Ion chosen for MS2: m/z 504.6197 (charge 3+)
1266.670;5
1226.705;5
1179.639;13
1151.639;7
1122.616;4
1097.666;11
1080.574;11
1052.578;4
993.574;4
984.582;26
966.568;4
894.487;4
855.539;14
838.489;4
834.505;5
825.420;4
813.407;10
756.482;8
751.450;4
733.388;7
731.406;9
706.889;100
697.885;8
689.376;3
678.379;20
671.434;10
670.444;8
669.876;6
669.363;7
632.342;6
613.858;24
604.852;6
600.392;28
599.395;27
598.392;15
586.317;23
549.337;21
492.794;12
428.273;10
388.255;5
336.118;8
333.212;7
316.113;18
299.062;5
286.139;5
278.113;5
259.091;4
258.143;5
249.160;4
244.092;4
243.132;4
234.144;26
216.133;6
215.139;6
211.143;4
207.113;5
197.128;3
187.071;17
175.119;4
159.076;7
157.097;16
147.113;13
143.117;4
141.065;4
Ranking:
- VGQ(+0.98)EIEVRPGIVSK | 0.99
PTMs: deamidation on Q3
Formula: C66H114N18O22
Matched intensity: 61%
Cleavages seen: 9 of 13
From protein: Eukaryotic translation initiation factor 2 subunit 3 (EIF2S3, P41091)
Protein positions: 290-303
Organism: Homo sapiens
Measured neutral mass: 1510.837 Da
Residues the ladder does not order: V7-I11
Fragment matches: y(1) at 147.11 | y(2) at 234.14 | y(3) at 333.21 | y(8) at 855.54 | y(8)(2+) at 428.27 | y(9) at 984.58 | y(9)(2+) at 492.79 | y(10) at 1097.67 | y(10)(2+) at 549.34 | y(11) at 1226.71 | y(11)(2+) at 613.86 | y(12)(2+) at 678.38 | y(13)(2+) at 706.89 | b(2) at 157.10 | b(3) at 286.14 | b(11) at 1179.64 | y(2)-H2O at 216.13 | y(4)-NH3(2+) at 215.14 | y(9)-H2O at 966.57 | y(11)-H2O(2+) at 604.85 | y(13)-H2O(2+) at 697.89 | a(3) at 258.14 | a(11) at 1151.64 | int(GQ(+0.98)-CO) at 159.08 | int(GQ(+0.98)) at 187.07 | int(EI) at 243.13 | int(Q(+0.98)E) at 259.09 | int(GQ(+0.98)E) at 316.11

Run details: Biological source: Homo sapiens. Digestion of the proteins employed trypsin. Precursor fragmentation: HCD.